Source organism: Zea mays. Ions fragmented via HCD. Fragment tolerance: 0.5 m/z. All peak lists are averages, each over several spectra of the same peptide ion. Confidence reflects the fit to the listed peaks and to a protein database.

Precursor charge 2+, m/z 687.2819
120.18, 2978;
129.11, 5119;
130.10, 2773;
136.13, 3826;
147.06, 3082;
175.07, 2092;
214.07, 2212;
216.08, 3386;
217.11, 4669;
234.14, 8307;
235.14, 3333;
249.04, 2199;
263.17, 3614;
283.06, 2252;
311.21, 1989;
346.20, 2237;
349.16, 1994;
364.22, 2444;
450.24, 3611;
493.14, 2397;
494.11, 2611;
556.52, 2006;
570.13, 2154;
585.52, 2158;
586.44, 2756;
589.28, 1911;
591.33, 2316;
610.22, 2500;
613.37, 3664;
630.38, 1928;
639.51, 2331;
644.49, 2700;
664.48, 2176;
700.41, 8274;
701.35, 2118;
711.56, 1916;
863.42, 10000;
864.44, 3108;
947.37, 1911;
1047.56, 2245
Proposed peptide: FDTM[Oxidation]YSYTDSK
Confidence in the match: 99%
Modifications: oxidation on M4; Chemical formula: C60H84N12O23S; Calculated monoisotopic mass: 1372.5493 Da; Order taken from the database: F1-D2
Labelled peaks: 863.42 y(7), 234.14 y(2), 700.41 y(6), 129.11 y(1)-H2O, 136.13 imm Y, 613.37 y(5), 263.17 b(2), 450.24 y(4), 864.44 y(7) 13C, 147.06 y(1), 364.22 b(3), 493.14 b(4)-H2O, 346.20 b(3)-H2O, 701.35 y(6) 13C, 556.52 y(9)^2, 349.16 y(3)